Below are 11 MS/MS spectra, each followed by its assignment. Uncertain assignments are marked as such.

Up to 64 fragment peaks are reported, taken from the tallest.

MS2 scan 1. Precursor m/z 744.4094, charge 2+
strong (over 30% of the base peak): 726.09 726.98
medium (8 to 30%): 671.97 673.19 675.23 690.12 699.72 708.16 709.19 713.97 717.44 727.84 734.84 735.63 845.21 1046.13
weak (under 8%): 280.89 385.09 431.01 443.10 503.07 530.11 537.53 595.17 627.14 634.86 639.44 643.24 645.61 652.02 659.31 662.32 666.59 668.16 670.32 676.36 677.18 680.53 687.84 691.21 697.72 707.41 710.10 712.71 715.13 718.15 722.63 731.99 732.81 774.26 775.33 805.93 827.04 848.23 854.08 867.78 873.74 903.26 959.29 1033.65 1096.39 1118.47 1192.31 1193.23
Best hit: PVVFSLAVDGEAGVK
Estimated probability: 0.65
Other possibilities: anything else, probability 0.35
Fragment ions: y(5) 503.07; y(7) 675.23; y(8) 774.26; y(9) 845.21; y(12) 1192.31; b(4) 443.10; b(5) 530.11; b(6) 643.24; b(7) 713.97; b(11)-H2O 1096.39; y(7) 13C 676.36

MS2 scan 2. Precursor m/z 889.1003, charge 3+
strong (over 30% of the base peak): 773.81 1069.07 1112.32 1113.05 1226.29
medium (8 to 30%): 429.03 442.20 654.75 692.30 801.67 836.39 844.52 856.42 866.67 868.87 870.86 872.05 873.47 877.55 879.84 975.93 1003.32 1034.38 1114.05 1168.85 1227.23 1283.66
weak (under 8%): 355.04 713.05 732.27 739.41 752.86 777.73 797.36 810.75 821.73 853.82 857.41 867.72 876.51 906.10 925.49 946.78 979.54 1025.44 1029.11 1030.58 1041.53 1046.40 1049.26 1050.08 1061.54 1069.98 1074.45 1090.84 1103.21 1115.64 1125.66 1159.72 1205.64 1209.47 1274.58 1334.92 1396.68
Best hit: VNDLSGETIAYFYLDPYSRPSEK picked at isotope +1
Estimated probability: 0.55
Other possibilities: anything else, probability 0.45
Fragment ions: y(7) 866.67; y(14)++ 868.87; y(16)++ 975.93; y(19)++ 1112.32; y(20)++ 1168.85; y(21)++ 1226.29; b(4) 442.20; y(9)-NH3 1061.54

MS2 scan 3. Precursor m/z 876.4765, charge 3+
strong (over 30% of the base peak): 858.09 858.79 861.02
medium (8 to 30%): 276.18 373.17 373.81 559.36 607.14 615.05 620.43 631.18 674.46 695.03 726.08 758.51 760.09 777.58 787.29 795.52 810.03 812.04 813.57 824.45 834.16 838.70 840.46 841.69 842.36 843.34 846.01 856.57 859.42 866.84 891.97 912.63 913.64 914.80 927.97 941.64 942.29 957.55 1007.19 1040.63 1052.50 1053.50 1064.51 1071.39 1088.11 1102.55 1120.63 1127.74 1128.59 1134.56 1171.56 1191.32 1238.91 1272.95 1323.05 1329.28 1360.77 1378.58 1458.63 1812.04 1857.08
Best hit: SALQNAASVAGMVLTTQAVVVEIPEK picked at isotope +1
Estimated probability: 0.90
Other possibilities: n/a
PTMs: none | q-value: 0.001 | Taxon: Ceratopteris richardii | Order not fixed by the main ion series: S1-V9, G11-T15, Q17-A18, V20-E22, E25-K26
Fragment ions: y(2) 276.18; y(3) 373.17; y(7) 813.57; y(8) 912.63; y(11)++ 607.14; b(9) 842.36; b(10) 913.64; b(16)++ 758.51; b(22)++ 1071.39; b(23)++ 1127.74; y(7)-H2O 795.52; b(9)-H2O 824.45

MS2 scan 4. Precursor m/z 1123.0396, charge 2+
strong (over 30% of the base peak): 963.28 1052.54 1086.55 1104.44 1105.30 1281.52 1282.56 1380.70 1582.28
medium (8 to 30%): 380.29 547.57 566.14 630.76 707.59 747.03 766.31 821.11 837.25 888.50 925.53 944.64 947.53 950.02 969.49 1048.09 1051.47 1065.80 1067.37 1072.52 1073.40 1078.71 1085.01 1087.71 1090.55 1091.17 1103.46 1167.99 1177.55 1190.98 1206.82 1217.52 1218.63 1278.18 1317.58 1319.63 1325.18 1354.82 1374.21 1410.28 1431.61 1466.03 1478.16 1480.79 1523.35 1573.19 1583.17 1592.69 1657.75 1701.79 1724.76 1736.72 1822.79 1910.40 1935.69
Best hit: unknown

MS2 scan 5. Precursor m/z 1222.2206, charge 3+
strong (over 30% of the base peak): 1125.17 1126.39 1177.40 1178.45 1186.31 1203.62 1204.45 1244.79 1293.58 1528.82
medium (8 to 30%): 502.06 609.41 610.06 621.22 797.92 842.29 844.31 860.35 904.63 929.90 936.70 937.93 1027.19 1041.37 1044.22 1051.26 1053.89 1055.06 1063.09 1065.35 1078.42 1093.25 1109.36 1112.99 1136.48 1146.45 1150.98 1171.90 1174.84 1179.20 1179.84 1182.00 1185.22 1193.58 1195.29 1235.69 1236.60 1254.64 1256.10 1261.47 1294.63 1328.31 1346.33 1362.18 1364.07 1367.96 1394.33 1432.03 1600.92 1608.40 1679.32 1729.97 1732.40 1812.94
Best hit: LSGNLFSVGSGSPYAYGVLDSGYHEDMSIEEAAEL
Estimated probability: 0.40
Other possibilities: anything else, probability 0.60
Fragment ions: b(13) 1203.62; b(16) 1600.92; b(22)++ 1065.35; b(23)++ 1146.45; b(26)-H2O++ 1328.31; b(13) 13C 1204.45

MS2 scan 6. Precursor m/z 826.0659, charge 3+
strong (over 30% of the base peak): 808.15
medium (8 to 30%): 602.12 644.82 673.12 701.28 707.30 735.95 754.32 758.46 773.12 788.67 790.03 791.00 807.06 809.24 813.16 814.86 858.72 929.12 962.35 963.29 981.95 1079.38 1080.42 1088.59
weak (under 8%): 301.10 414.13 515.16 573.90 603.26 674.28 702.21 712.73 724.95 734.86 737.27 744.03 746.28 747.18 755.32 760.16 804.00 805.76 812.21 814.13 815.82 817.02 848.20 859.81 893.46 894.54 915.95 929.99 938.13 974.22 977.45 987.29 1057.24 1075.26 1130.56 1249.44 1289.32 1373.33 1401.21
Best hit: no reliable match

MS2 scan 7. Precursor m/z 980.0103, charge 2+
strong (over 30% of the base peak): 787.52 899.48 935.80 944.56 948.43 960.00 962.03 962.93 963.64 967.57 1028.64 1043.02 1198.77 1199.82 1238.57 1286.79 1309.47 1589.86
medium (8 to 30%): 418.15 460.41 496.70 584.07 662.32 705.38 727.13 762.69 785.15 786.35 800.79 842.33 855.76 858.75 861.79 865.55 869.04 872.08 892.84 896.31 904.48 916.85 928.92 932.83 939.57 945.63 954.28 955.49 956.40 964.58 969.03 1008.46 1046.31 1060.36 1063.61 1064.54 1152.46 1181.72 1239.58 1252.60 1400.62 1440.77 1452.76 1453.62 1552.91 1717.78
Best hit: IQENM[Oxidation]EGLELLNVAIEK
Estimated probability: 0.99
Other possibilities: n/a
PTMs: oxidation on M5 | Error: +1.5 ppm | Taxon: Ceratopteris richardii | Order not fixed by the main ion series: I1-Q2, E3-E6, G7-L8, A14-K17
Fragment ions: y(4) 460.41; y(8) 899.48; y(9) 1028.64; y(11) 1198.77; y(15) 1717.78; b(9) 1060.36; b(11) 1286.79; b(12) 1400.62; y(11)-NH3 1181.72; b(14)-H2O 1552.91

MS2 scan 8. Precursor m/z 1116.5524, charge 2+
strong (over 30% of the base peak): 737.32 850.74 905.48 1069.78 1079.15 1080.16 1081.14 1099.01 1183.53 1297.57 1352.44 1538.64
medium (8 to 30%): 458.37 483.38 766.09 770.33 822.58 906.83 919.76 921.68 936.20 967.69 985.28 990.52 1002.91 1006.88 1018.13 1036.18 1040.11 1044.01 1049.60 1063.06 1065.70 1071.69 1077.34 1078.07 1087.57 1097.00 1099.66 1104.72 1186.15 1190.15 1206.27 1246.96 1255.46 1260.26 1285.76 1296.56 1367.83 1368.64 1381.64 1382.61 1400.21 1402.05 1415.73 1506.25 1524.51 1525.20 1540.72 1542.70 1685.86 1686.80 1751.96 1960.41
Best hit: LPSTFFGNAIAFDISESTSAR picked at isotope +1
Estimated probability: 0.60
Other possibilities: anything else, probability 0.40
Fragment ions: y(7) 737.32; y(11) 1183.53; y(12) 1296.56; y(15) 1538.64; y(15)++ 770.33; y(16) 1685.86; y(18)++ 967.69; b(13) 1381.64; b(13) 13C 1382.61; y(16) 13C 1686.80

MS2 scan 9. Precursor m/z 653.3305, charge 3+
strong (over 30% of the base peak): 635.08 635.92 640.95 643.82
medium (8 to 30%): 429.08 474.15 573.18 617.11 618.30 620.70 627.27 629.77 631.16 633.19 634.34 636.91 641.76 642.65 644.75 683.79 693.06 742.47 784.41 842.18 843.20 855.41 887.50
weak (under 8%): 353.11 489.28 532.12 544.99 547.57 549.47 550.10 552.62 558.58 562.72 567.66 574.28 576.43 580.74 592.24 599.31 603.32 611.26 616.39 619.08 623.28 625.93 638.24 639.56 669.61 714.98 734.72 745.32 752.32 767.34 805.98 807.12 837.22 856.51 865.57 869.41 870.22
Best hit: KVPFM[Oxidation]DEYASSLVEAVR picked at isotope +1
Estimated probability: 0.95
Other possibilities: n/a
PTMs: oxidation on M5 | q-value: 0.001 | Taxon: Ceratopteris richardii | Order not fixed by the main ion series: K1-V2, P3-S11, E14-R17
Fragment ions: y(4) 474.15; y(5) 573.18; y(15)++ 865.57; b(11)++ 635.92; b(12)++ 693.06; b(13)++ 742.47; b(11)-H2O++ 627.27; b(12)-H2O++ 683.79; y(5) 13C 574.28

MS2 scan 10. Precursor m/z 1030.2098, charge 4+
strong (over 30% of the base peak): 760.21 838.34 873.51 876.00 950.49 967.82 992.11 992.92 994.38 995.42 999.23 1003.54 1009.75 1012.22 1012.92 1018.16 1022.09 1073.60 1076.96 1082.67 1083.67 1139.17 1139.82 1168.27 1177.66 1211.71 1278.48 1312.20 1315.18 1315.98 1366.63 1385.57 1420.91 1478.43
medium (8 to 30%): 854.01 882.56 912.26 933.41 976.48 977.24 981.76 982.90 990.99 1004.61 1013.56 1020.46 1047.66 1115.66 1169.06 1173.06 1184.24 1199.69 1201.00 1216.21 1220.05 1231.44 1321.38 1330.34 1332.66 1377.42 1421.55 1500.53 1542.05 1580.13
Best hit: TSNHETYVSGSHVMQYGDIDISAEFANQYLGNNDANR
Estimated probability: 0.85
Other possibilities: anything else, probability 0.15
PTMs: none | Error: -1.0 ppm | Taxon: Ceratopteris richardii | Order not fixed by the main ion series: T1-E5, T6-S11, H12-I21, A23-F25, N27-Y29, G31-R37
Fragment ions: y(7) 760.21; y(8) 873.51; y(11) 1278.48; y(26)++ 1478.43; y(32)+++ 1184.24; b(21)++ 1168.27; b(22)++ 1211.71; b(25)++ 1385.57; b(26)++ 1420.91; b(29)+++ 1082.67; y(12)-NH3 1332.66

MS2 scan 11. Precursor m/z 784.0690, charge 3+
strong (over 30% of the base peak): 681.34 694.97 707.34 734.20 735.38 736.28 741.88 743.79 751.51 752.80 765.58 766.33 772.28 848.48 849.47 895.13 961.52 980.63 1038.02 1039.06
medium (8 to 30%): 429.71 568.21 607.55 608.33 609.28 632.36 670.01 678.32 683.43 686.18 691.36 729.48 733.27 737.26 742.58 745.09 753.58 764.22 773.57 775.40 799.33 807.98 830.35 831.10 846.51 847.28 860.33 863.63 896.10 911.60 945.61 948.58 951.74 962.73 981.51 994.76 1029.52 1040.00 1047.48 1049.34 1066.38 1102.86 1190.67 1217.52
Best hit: AGFDGIELHGGNGYLLQEFLAK picked at isotope +1
Estimated probability: 0.90
Other possibilities: n/a
PTMs: none | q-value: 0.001 | Taxon: Ceratopteris richardii | Order not fixed by the main ion series: A1-F3, D4-G5, E7-Y14, Q17-L20, A21-K22
Fragment ions: y(7) 848.48; y(8) 961.52; y(16)++ 895.13; y(17)++ 951.74; y(19)++ 1038.02; b(14)++ 694.97; b(15)++ 751.51; b(16)++ 807.98; b(20)++ 1066.38; y(15)++ or y(7)-H2O 830.35; y(7) 13C 849.47

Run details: The sample was prepared from Ceratopteris richardii. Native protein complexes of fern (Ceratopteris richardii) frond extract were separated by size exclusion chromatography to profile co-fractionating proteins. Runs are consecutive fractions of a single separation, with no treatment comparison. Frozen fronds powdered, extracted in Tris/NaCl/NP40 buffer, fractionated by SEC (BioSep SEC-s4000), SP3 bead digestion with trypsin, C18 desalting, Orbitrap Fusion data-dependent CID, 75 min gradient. Proteolytic enzyme: trypsin. Data acquired on Orbitrap Fusion. Fragment masses are of low resolution, good to about 0.5 m/z.